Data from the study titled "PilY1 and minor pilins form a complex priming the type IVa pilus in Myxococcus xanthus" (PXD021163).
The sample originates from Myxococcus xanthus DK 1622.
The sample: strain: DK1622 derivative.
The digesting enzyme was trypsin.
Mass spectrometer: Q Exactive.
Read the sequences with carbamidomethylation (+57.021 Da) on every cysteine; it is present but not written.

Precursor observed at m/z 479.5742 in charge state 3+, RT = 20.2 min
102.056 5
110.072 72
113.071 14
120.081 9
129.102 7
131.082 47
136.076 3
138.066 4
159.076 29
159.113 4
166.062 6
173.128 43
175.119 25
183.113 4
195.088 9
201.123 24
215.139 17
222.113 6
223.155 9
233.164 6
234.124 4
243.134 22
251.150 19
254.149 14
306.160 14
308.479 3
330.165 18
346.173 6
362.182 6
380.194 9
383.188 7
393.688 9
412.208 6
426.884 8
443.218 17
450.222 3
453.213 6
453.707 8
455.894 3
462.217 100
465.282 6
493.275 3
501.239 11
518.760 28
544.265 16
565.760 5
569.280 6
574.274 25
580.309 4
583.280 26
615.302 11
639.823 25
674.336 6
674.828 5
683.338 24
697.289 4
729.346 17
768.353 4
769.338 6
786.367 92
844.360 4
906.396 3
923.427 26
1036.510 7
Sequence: ASLELHGNATHMR [99%]
Mods: none | Theoretical neutral mass: 1435.6990 Da | Mass error: +1.2 ppm | Share of listed intensity explained: 88% | Bonds covered: 12 of 12 | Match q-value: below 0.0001 | Species: Myxococcus xanthus | Neutral mass: 1435.701 Da
Ion assignments:
m/z 102.056: imm(E)
m/z 110.072: imm(H)
m/z 131.082: a2
m/z 159.076: b2
m/z 173.128: int. SL-CO
m/z 175.119: y1
m/z 183.113: int. SL-H2O
m/z 195.088: int. HG
m/z 201.123: int. SL
m/z 215.139: int. LE-CO
m/z 222.113: y3^2
m/z 223.155: int. LH-CO
m/z 243.134: int. LE
m/z 251.150: int. LH
m/z 254.149: b3-H2O
m/z 306.160: y2
m/z 330.165: int. SLE
m/z 362.182: int. ELH-H2O
m/z 380.194: int. ELH
m/z 393.688: y7^2
m/z 426.884: y11^3
m/z 443.218: y3
m/z 453.213: y8-H2O^2
m/z 453.707: y8-NH3^2
m/z 455.894: y12^3
m/z 462.217: y8^2
m/z 493.275: int. LELH
m/z 518.760: y9^2
m/z 544.265: y4
m/z 574.274: y10-H2O^2
m/z 583.280: y10^2
m/z 615.302: y5
m/z 639.823: y11^2
m/z 674.336: y12-H2O^2
m/z 674.828: y12-NH3^2
m/z 683.338: y12^2
m/z 729.346: y6
m/z 768.353: y7-H2O
m/z 769.338: y7-NH3
m/z 786.367: y7
m/z 906.396: y8-NH3
m/z 923.427: y8
m/z 1036.510: y9